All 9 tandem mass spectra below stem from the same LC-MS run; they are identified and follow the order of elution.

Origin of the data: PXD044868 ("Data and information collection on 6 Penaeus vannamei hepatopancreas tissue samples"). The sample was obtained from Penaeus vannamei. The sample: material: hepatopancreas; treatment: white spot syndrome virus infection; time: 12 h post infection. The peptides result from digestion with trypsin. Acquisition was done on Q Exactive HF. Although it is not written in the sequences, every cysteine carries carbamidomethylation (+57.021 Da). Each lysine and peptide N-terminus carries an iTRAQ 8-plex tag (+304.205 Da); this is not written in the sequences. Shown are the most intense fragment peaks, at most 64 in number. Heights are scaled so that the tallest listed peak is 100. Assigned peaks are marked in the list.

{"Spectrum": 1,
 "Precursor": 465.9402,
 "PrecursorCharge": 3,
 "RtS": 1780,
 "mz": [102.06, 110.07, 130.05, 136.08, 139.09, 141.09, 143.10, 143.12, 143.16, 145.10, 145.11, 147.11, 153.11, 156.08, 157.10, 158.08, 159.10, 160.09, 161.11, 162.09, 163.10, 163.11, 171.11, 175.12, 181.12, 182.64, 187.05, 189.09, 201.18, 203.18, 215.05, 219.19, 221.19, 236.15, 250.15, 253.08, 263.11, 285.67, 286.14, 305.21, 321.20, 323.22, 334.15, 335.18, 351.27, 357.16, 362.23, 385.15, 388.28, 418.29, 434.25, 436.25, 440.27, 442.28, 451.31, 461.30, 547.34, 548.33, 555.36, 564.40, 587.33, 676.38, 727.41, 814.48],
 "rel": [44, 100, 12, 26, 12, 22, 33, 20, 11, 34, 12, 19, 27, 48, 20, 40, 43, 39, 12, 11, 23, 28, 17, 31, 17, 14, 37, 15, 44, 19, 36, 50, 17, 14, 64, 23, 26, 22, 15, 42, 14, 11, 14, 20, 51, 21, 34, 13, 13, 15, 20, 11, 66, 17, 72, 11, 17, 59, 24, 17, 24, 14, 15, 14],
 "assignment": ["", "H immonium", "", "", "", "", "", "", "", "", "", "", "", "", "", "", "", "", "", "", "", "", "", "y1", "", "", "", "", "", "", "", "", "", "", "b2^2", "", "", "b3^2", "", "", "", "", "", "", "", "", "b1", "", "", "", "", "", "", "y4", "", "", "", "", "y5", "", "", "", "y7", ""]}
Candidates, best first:
#1 GHAVGDIPGIR (near certain)
Measured neutral mass: 1394.799 Da

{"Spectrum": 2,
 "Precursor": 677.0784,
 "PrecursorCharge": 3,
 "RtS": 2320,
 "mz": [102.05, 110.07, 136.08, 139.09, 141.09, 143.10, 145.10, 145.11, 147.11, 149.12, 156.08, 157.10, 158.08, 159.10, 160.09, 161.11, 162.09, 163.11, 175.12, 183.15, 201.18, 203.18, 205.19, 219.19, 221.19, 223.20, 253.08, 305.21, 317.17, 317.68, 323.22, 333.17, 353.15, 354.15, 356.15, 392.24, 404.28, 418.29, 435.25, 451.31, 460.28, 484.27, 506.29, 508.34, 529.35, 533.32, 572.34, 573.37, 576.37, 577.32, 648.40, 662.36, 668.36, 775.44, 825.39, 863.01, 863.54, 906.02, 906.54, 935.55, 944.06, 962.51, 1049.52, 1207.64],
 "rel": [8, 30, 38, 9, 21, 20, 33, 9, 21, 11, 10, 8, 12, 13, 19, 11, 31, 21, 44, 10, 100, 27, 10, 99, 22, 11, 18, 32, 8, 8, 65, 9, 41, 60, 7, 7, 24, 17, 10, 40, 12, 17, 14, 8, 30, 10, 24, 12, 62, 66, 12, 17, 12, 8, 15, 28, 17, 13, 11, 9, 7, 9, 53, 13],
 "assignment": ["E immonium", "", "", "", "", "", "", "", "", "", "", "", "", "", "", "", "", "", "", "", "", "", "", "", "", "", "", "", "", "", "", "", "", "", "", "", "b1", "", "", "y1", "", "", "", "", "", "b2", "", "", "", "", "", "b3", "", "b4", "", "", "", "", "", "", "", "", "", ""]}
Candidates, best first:
#1 VEEIEEIKK (very likely)
Measured neutral mass: 2028.213 Da

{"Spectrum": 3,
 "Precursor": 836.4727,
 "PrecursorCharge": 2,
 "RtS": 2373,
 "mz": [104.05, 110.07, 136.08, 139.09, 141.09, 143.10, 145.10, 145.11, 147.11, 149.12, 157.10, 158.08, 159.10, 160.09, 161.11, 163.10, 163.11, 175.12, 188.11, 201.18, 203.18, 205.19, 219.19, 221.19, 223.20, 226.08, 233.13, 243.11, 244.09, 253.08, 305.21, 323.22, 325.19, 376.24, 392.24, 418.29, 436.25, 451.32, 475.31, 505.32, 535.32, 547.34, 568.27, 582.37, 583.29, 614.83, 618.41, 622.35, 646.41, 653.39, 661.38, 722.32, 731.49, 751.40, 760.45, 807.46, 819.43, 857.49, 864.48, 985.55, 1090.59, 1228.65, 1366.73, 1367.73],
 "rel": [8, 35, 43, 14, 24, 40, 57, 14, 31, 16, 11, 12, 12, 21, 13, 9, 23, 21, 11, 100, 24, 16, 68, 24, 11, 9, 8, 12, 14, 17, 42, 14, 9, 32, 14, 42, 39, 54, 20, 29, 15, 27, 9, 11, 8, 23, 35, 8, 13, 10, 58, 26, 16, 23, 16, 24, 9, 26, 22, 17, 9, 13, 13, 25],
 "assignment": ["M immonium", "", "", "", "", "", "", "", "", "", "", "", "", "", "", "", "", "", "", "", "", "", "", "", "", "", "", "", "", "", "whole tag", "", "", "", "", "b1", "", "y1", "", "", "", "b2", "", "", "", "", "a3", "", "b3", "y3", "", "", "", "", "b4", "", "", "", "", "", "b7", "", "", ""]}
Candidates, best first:
#1 LEVNMQAMK (near certain)
Measured neutral mass: 1670.931 Da

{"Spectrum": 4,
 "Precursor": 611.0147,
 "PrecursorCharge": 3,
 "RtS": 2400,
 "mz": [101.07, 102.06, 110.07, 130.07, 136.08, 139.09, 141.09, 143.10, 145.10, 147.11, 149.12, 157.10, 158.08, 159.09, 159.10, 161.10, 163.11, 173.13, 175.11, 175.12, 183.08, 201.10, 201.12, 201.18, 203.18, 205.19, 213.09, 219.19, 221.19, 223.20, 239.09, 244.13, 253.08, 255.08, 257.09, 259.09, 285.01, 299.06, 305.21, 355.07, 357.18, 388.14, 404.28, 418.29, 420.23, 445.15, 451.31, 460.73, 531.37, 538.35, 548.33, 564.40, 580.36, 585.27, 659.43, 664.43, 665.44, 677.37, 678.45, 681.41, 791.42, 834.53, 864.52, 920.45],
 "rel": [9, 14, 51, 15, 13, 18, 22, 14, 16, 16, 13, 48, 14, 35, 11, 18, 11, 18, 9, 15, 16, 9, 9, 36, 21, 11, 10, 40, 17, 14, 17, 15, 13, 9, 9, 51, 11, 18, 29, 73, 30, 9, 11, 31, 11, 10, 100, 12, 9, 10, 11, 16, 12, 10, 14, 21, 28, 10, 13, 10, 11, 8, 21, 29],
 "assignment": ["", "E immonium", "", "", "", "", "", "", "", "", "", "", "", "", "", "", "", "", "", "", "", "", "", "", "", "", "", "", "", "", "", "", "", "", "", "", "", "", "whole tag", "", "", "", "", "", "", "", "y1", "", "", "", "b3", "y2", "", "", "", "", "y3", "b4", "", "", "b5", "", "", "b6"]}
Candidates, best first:
#1 TAAENEFVTLK (near certain)
Measured neutral mass: 1830.022 Da

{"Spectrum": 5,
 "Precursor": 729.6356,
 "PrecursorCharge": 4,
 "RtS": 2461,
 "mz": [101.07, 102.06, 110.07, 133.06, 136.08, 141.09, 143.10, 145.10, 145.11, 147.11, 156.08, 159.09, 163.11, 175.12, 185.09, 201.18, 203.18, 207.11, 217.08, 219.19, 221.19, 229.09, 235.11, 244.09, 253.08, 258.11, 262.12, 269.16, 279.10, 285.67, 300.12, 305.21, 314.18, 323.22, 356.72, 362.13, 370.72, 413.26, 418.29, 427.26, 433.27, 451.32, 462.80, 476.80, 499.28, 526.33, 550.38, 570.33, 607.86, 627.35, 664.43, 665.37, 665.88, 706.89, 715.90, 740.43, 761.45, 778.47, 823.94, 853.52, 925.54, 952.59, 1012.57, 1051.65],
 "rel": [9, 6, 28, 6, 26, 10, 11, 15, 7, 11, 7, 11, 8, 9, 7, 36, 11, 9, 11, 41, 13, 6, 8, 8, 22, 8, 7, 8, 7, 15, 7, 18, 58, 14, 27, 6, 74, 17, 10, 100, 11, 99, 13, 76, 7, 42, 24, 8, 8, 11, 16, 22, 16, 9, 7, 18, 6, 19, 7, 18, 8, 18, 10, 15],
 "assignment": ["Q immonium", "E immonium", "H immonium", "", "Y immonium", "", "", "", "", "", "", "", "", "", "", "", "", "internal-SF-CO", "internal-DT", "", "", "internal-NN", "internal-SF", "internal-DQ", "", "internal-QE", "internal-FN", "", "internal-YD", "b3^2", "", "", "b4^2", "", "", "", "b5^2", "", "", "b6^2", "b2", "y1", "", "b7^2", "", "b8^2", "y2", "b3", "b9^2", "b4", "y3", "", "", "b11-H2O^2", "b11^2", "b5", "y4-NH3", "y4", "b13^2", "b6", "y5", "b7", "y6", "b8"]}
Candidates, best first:
#1 GAHGIIVVYDTTDQESFNNVK (near certain)
Measured neutral mass: 2914.513 Da

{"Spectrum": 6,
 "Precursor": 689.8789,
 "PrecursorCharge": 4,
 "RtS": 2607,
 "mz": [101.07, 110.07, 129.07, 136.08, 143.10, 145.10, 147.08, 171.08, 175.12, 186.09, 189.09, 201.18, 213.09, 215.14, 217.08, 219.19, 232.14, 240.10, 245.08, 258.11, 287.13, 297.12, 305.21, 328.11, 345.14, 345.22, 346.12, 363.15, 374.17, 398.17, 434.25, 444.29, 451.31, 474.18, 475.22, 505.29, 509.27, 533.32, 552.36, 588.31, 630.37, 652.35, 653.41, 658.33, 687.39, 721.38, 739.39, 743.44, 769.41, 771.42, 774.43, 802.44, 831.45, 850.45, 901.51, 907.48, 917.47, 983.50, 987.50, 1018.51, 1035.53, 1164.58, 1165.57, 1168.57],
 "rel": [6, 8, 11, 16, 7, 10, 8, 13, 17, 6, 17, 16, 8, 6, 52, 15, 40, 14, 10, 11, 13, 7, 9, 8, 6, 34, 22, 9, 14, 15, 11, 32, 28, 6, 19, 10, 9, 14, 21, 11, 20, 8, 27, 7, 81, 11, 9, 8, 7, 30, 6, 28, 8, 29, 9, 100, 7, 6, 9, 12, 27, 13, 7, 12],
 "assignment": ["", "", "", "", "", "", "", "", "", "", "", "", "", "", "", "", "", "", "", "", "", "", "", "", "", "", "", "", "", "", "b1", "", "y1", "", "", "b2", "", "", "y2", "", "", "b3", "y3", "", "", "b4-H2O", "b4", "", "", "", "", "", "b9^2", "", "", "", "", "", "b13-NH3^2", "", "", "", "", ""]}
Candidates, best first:
#1 EAFSLFDKDGNGTITTK (very likely)
Measured neutral mass: 2755.486 Da

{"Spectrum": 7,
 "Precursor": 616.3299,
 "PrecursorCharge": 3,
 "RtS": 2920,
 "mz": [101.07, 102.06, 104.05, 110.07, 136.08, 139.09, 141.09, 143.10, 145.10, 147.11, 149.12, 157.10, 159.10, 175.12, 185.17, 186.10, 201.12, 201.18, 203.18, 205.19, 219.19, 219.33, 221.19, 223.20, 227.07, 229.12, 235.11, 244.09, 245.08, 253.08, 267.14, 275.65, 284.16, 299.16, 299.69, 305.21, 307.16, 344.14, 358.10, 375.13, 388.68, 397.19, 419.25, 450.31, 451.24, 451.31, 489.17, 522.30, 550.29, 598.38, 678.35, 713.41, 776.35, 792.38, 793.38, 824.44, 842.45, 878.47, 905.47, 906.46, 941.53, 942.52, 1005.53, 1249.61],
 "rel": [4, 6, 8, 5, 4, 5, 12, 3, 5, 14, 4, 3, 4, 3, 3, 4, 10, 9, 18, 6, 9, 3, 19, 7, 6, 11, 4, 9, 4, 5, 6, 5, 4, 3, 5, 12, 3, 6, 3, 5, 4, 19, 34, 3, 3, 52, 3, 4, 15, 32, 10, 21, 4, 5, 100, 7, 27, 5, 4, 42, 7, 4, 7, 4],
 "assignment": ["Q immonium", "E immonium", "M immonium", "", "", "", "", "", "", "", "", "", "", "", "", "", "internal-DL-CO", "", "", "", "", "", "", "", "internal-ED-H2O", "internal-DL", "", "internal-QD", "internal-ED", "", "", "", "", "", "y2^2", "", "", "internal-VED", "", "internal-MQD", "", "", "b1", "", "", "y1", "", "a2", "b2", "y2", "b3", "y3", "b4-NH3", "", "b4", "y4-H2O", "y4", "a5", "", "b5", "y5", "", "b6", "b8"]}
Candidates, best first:
#1 NMQDLVEDFK (near certain)
Measured neutral mass: 1845.968 Da

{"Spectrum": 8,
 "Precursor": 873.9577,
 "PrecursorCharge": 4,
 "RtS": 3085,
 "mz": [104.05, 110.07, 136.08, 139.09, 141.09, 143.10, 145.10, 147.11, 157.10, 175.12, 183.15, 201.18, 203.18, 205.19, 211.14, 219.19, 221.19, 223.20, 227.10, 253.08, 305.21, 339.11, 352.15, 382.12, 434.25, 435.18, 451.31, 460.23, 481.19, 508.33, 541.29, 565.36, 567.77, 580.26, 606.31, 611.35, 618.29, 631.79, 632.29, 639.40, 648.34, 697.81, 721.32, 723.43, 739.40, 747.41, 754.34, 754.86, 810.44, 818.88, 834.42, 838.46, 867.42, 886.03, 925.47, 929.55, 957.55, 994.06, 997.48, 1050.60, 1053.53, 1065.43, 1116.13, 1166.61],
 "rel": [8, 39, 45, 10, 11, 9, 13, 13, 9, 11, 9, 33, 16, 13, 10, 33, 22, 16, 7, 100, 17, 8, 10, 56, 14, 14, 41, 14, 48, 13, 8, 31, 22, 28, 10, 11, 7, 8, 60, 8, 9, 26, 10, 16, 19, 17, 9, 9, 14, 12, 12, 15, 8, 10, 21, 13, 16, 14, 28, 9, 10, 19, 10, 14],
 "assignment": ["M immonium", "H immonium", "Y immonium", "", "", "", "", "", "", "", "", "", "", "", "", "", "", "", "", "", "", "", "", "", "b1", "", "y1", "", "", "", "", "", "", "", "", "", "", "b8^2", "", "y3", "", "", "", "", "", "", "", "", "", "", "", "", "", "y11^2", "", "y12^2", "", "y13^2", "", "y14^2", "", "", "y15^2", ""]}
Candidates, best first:
#1 EGNDLYHEMIESGVISLKDDTSK (very likely)
Measured neutral mass: 3491.802 Da

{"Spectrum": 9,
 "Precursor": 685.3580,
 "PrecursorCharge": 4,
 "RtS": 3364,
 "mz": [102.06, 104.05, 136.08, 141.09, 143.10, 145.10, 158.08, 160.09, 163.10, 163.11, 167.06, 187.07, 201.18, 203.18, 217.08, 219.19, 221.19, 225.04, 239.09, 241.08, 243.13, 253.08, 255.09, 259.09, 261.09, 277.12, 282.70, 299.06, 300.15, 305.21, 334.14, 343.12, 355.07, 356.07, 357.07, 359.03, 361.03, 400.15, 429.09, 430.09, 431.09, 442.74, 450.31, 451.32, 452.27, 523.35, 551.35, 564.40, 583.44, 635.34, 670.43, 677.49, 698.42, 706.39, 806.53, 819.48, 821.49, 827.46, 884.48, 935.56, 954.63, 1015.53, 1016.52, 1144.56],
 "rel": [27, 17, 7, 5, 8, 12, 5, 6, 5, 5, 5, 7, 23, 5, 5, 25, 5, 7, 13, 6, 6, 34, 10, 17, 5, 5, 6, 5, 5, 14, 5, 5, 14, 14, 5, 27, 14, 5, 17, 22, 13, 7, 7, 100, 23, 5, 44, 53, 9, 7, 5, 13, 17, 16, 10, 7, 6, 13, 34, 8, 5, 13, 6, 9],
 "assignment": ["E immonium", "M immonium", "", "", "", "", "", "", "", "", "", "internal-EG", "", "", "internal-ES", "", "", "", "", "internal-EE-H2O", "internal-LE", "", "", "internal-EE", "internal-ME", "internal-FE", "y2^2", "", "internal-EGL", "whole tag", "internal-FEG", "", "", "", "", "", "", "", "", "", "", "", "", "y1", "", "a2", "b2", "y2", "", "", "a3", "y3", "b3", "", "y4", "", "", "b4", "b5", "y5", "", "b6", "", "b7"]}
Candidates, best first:
#1 FVFEGMEESGSEGLEELLK (near certain)
Measured neutral mass: 2737.403 Da